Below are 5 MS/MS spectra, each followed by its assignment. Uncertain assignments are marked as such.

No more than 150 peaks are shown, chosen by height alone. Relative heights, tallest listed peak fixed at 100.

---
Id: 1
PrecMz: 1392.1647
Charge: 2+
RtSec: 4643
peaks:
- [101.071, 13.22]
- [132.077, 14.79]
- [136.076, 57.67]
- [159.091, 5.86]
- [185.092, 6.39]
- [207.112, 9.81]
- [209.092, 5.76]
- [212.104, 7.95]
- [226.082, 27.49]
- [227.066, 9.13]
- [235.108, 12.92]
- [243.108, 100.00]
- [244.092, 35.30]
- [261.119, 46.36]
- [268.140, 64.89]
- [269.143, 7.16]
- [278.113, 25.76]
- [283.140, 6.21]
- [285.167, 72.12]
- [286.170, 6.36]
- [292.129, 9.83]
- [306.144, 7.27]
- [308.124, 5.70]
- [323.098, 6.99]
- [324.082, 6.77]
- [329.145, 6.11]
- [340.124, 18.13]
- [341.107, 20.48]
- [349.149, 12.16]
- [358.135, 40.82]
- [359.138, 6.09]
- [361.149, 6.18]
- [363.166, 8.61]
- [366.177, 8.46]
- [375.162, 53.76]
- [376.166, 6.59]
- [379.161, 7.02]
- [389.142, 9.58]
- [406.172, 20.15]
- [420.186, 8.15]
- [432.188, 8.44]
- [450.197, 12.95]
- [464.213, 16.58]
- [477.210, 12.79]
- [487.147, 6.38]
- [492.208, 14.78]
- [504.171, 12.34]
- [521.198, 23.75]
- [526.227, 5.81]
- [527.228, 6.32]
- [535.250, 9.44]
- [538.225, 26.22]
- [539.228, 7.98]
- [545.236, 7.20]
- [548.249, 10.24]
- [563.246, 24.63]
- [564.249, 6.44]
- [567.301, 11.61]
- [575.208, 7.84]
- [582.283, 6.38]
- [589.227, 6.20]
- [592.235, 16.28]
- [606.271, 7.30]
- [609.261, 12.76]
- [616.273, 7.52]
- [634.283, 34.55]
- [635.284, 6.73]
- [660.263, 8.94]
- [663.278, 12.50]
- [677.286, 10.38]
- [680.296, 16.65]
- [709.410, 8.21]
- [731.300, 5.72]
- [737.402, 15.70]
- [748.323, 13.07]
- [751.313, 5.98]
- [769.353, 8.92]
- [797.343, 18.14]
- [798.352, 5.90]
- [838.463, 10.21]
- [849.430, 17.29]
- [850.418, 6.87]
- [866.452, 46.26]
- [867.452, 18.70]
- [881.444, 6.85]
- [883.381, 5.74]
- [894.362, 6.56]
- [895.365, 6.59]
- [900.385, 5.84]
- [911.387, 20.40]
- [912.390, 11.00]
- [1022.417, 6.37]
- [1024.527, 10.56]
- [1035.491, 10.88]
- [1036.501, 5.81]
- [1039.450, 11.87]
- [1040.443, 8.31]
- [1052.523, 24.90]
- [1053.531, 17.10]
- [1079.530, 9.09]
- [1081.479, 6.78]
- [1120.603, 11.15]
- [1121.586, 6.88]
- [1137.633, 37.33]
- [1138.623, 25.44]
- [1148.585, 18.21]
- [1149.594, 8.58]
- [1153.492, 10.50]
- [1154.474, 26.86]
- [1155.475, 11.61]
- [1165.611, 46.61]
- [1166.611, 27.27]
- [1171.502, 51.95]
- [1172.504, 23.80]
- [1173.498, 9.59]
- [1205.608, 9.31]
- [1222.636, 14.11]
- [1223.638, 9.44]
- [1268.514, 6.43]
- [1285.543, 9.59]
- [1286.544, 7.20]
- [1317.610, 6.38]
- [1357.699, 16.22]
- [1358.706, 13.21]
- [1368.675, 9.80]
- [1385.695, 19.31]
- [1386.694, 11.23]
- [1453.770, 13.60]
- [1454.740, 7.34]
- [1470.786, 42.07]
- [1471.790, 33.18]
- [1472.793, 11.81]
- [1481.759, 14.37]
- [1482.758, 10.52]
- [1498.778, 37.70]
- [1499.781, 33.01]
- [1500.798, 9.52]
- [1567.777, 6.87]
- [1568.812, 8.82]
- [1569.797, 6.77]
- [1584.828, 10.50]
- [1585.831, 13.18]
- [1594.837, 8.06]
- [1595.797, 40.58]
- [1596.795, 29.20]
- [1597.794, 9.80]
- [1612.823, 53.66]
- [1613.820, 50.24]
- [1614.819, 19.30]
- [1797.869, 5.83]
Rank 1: unassigned

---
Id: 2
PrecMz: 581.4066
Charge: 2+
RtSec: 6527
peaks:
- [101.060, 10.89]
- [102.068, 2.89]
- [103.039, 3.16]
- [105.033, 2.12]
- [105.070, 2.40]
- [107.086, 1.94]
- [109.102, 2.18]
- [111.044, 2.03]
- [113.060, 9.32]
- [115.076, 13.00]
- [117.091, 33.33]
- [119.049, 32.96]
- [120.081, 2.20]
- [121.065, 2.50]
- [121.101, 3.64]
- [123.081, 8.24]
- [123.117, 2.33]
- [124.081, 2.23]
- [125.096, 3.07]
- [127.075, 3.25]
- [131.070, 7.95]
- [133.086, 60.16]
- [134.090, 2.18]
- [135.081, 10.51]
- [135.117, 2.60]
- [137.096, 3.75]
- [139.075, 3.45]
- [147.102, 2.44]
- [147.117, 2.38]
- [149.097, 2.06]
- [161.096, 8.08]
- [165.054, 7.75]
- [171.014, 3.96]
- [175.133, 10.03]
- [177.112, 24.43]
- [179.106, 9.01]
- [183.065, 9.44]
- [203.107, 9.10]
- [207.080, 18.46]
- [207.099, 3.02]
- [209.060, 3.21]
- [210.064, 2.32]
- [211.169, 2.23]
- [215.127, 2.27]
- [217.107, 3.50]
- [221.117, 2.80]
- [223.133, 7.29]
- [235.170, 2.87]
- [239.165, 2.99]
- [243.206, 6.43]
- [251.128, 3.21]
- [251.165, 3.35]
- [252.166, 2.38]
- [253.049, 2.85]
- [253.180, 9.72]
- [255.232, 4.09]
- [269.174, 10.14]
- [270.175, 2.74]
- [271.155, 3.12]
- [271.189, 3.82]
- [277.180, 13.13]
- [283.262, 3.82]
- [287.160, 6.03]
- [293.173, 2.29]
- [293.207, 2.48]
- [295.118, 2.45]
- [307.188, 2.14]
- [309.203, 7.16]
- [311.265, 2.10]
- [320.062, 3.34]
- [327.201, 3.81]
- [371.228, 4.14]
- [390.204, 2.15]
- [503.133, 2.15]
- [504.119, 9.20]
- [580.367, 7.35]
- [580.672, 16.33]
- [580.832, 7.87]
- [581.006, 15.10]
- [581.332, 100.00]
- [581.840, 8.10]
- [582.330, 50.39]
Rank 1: not identified

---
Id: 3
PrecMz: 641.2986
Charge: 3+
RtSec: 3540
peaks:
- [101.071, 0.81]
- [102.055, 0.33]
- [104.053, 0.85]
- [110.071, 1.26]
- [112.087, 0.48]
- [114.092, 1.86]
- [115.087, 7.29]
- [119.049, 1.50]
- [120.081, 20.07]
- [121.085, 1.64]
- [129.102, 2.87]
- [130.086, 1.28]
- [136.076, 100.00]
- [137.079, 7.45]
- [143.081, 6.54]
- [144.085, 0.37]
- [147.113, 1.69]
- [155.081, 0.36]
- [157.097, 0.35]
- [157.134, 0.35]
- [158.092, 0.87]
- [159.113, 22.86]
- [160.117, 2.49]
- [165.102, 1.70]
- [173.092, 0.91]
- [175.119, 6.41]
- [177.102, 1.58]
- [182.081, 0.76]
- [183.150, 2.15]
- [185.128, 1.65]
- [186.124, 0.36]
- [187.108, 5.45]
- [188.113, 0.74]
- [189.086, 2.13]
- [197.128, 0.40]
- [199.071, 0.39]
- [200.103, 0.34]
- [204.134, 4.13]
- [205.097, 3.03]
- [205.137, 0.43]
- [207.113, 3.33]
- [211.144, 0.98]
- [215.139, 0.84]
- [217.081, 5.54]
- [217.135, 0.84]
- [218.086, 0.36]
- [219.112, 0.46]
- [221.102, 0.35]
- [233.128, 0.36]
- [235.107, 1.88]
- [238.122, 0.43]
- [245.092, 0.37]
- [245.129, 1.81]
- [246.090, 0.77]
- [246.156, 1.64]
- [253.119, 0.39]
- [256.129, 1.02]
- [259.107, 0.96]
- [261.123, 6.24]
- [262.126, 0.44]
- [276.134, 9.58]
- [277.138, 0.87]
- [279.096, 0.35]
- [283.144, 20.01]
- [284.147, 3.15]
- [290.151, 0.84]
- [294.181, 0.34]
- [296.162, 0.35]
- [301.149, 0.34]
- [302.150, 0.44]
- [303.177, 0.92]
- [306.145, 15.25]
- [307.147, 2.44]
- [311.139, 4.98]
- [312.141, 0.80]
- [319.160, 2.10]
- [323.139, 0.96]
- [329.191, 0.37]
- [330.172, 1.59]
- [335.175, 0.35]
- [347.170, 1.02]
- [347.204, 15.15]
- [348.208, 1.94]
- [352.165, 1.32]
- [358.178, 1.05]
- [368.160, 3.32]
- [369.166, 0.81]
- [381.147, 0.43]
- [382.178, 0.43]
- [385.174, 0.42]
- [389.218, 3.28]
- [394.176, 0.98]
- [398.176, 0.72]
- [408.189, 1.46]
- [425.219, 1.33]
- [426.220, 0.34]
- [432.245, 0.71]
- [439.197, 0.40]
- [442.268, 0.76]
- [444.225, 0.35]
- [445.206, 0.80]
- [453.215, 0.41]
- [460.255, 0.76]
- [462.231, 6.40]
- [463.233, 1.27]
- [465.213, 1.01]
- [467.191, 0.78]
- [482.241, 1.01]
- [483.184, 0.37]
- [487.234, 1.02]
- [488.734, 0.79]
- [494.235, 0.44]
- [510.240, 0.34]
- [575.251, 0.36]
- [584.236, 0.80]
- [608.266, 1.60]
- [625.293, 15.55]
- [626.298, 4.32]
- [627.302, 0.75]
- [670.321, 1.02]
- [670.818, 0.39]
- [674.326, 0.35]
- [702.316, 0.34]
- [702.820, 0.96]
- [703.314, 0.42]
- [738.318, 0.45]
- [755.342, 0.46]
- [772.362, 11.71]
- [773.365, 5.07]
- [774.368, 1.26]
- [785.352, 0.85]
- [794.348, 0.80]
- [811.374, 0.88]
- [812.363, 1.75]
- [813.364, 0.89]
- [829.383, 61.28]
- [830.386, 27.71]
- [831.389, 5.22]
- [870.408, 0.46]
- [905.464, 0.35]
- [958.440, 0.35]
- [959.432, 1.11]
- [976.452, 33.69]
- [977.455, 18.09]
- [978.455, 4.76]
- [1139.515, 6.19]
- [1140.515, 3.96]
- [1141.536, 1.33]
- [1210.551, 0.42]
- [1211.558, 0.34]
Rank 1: unidentified

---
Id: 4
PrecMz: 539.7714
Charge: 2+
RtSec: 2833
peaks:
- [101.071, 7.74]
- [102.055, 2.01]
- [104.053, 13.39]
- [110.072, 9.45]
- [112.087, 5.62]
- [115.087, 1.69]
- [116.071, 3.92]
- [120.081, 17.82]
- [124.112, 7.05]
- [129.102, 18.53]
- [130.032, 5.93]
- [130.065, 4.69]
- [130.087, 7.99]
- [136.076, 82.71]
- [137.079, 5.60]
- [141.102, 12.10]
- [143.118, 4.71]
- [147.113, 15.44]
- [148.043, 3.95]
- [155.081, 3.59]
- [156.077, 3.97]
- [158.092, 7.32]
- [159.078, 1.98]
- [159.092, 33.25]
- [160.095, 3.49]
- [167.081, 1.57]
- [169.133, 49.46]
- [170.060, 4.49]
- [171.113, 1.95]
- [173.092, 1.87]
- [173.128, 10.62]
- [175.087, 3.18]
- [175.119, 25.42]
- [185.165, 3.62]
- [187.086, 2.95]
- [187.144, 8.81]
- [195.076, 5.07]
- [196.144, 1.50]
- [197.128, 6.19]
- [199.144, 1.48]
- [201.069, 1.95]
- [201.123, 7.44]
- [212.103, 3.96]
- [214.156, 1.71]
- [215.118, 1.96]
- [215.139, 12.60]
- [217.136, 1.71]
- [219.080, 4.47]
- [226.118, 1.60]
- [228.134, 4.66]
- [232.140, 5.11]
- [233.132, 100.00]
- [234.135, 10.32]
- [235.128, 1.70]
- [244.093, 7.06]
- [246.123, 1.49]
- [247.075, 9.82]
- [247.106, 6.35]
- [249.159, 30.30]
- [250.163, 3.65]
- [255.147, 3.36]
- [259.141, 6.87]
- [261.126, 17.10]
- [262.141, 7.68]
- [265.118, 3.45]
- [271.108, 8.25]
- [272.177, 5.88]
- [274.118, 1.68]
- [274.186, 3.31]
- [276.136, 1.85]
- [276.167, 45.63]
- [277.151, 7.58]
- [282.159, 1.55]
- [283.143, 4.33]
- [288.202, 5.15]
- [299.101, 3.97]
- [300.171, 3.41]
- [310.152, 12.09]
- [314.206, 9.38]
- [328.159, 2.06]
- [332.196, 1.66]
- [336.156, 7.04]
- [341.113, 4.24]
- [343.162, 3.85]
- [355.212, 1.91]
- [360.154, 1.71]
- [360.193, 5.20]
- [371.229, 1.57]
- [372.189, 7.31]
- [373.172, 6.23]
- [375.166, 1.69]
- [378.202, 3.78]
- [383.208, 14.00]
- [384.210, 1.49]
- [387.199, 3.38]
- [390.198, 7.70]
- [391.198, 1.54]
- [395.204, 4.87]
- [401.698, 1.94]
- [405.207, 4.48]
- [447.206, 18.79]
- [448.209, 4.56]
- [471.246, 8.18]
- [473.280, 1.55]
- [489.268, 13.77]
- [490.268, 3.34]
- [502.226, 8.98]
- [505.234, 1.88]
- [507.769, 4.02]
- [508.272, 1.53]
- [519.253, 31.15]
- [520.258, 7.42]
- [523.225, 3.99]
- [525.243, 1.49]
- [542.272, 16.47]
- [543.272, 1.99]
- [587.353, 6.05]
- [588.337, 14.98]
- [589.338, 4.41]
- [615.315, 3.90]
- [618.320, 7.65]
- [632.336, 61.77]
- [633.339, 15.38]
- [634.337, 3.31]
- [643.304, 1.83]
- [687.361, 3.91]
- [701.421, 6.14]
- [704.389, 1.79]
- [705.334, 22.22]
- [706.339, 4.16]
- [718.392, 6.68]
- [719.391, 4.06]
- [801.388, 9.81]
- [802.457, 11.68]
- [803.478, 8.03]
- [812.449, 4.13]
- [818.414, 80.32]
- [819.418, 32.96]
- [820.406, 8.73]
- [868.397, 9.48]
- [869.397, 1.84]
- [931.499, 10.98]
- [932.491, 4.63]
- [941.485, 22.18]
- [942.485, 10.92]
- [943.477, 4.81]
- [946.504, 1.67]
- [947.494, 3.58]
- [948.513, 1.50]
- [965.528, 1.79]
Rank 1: none found

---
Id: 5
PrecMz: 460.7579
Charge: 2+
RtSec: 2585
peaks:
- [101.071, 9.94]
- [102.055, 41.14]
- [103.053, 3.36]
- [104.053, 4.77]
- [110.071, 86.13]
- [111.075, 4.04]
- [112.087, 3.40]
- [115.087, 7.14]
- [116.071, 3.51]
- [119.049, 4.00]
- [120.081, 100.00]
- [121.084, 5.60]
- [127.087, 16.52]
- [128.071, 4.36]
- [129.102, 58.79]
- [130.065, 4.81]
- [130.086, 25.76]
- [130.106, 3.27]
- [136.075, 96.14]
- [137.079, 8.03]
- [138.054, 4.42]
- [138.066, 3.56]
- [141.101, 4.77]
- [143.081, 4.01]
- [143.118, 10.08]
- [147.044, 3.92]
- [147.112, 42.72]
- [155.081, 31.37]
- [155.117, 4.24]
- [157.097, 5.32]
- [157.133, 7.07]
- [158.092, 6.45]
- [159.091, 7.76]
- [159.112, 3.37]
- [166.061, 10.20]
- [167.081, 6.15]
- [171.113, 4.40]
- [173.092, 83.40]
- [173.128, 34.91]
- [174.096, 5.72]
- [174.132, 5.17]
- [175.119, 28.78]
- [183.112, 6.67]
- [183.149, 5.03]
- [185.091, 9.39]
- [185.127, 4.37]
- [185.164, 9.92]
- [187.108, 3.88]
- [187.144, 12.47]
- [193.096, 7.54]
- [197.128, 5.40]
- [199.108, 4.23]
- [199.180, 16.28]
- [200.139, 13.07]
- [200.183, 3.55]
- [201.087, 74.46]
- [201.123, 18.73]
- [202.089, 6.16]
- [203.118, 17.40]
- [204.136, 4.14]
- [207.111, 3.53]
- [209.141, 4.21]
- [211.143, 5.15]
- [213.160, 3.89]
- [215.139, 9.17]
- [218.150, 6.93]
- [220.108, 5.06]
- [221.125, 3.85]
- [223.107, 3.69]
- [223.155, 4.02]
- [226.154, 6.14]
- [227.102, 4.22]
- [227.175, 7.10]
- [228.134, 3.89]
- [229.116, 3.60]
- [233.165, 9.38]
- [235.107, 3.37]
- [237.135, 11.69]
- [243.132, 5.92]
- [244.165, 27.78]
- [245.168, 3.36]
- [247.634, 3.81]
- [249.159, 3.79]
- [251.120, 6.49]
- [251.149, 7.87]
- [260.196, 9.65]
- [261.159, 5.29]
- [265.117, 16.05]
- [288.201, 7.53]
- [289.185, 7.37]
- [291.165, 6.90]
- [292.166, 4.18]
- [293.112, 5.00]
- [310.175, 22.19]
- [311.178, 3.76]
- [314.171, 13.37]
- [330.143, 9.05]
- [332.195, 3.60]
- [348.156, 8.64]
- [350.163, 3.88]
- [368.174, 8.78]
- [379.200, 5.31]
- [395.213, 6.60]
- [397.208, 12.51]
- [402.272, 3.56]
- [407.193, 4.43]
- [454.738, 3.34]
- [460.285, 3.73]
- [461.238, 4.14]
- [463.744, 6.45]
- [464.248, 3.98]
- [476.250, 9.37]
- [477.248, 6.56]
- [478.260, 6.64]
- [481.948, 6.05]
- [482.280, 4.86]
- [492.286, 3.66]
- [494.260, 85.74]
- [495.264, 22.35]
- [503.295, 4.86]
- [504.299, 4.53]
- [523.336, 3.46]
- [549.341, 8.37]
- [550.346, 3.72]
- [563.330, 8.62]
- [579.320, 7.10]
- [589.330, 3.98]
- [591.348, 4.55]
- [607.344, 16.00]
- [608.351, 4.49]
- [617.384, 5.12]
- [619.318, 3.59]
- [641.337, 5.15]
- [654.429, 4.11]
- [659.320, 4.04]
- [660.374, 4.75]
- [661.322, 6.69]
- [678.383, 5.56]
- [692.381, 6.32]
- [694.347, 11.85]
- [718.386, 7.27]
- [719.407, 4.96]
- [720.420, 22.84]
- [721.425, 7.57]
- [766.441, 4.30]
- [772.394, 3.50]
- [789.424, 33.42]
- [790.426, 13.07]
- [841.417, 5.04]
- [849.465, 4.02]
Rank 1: EALIAEFK - 40%
Ions assigned:
120.081	imm F
494.260	y4+
173.092	a2+
201.087	b2+
129.102	y1-H2O+
147.112	y1+
102.055	a1+
130.086	y1-NH3+
720.420	y6+
495.264	y4+ isotope
607.344	y5+
314.171	b3+
476.250	y4-H2O+
330.143	internal AEF-H2O
348.156	internal AEF
721.425	y6+ isotope
202.089	b2+ isotope
174.096	a2+ isotope
121.084	imm F isotope
608.351	y5+ isotope
461.238	internal IAEF
589.330	y5-H2O+
247.634	y4++
130.106	y1-H2O+ isotope

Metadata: The sample was sourced from Drosophila melanogaster. The proteins underwent trypsin digestion. Tandem mass spectra were obtained on Q Exactive by means of HCD fragmentation.